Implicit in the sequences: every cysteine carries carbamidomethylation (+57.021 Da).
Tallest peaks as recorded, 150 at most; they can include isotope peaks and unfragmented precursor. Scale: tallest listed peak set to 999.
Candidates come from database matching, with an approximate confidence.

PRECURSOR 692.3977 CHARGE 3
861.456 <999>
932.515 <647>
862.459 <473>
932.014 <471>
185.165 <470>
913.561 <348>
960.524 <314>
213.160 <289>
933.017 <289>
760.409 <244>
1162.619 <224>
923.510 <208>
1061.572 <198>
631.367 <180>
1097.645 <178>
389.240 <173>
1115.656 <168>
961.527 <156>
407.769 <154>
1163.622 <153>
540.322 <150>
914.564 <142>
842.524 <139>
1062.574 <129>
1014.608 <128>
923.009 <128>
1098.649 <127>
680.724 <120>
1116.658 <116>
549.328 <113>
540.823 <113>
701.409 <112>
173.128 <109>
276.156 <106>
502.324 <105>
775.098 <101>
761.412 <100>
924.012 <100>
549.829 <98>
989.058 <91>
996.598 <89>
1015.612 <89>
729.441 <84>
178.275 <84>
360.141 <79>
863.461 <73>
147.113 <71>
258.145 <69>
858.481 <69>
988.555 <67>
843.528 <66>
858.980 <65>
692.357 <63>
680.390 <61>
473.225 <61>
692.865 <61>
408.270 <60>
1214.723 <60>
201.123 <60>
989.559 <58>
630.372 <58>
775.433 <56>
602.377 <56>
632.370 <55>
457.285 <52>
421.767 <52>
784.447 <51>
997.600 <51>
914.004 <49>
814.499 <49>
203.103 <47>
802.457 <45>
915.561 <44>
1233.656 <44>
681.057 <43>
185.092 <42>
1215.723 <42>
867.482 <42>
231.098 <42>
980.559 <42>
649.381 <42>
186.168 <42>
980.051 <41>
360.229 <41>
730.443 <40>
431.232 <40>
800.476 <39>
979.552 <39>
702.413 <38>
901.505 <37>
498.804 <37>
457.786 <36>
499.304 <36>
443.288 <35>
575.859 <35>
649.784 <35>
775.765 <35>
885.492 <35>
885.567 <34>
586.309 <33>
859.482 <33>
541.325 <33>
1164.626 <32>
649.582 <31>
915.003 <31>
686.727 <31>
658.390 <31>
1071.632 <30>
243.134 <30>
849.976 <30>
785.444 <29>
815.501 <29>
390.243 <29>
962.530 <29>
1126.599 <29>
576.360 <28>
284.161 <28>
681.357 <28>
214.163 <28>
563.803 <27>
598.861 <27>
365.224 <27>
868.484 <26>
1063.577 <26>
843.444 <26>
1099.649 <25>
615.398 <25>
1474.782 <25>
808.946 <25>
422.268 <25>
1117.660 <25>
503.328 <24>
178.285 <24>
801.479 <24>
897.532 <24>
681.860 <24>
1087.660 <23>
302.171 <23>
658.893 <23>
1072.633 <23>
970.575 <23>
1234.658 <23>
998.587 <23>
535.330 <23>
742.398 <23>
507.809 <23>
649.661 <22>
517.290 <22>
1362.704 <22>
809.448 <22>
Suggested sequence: VLFVRNLATTVTEEILEK - confident, 99%
Modifications: none | Monoisotopic mass: 2074.1674 Da | Mass error: +1.9 ppm | Explained intensity: 81%
Annotation:
m/z 861.456: y7
m/z 932.515: y16 2+ isotope
m/z 862.459: y7 isotope
m/z 932.014: y16 2+
m/z 185.165: a2
m/z 913.561: b8
m/z 960.524: y8
m/z 213.160: b2
m/z 933.017: y16 2+ 2nd isotope
m/z 760.409: y6
m/z 1162.619: y10
m/z 923.510: y16-NH3 2+
m/z 1061.572: y9
m/z 631.367: y5
m/z 1097.645: b10-H2O
m/z 389.240: y3
m/z 1115.656: b10
m/z 961.527: y8 isotope
m/z 1163.622: y10 isotope
m/z 914.564: b8 isotope
m/z 842.524: b7
m/z 1062.574: y9 isotope
m/z 1014.608: b9
m/z 923.009: y16-H2O 2+
m/z 1098.649: b10-H2O isotope
m/z 1116.658: b10 isotope
m/z 549.328: b10-H2O 2+
m/z 173.128: int(TV-CO)
m/z 276.156: y2
m/z 502.324: y4
m/z 761.412: y6 isotope
m/z 924.012: y16-NH3 2+ isotope
m/z 549.829: b10-H2O 2+ isotope
m/z 989.058: y17 2+ isotope
m/z 996.598: b9-H2O
m/z 1015.612: b9 isotope
m/z 729.441: b6
m/z 360.141: int(TEE)
m/z 863.461: y7 2nd isotope
m/z 147.113: y1
m/z 258.145: y2-H2O
m/z 858.481: y15 2+
m/z 988.555: y17 2+
m/z 843.528: b7 isotope
m/z 858.980: y15 2+ isotope
m/z 473.225: int(TEEI)
m/z 1214.723: b11
m/z 201.123: int(TV)
m/z 989.559: y17 2+ 2nd isotope
m/z 632.370: y5 isotope
m/z 457.285: b8 2+
m/z 421.767: b7 2+
m/z 997.600: b9-H2O isotope
m/z 203.103: int(TT)
m/z 915.561: b8 2nd isotope
m/z 1233.656: y11
m/z 185.092: int(TT-H2O)
m/z 1215.723: b11 isotope
m/z 231.098: int(TE)
m/z 980.559: y17-H2O 2+ 2nd isotope
m/z 649.381: b12-H2O 2+
m/z 186.168: a2 isotope
m/z 980.051: y17-H2O 2+ isotope
m/z 360.229: b3
m/z 730.443: b6 isotope
m/z 431.232: y7 2+
m/z 979.552: y17-H2O 2+
m/z 498.804: b9-H2O 2+
m/z 457.786: b8 2+ isotope
m/z 499.304: b9-H2O 2+ isotope
m/z 885.567: a8
m/z 859.482: y15 2+ 2nd isotope
m/z 1164.626: y10 2nd isotope
m/z 686.727: precursor-NH3 3+
m/z 658.390: b12 2+
m/z 243.134: int(EI)
m/z 390.243: y3 isotope
m/z 962.530: y8 2nd isotope
m/z 284.161: int(TTV-H2O)
m/z 214.163: b2 isotope
m/z 598.861: b11-H2O 2+
m/z 365.224: b6 2+
m/z 1063.577: y9 2nd isotope
m/z 843.444: y7-H2O
m/z 1099.649: b10-H2O 2nd isotope
m/z 615.398: b5
m/z 808.946: y14 2+
m/z 422.268: b7 2+ isotope
m/z 1117.660: b10 2nd isotope
m/z 503.328: y4 isotope
m/z 1087.660: a10
m/z 302.171: int(TTV)
m/z 658.893: b12 2+ isotope
m/z 1234.658: y11 isotope
m/z 742.398: y6-H2O
m/z 507.809: b9 2+
m/z 517.290: int(FVRN)
m/z 809.448: y14 2+ isotope

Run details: The study covers Homo sapiens and Mus musculus. Recorded for this sample: genotype: JMJD5 catalytically dead mutant. Enzyme used for proteolysis: trypsin. Instrument used: Orbitrap Fusion Lumos. Fragmentation used: HCD.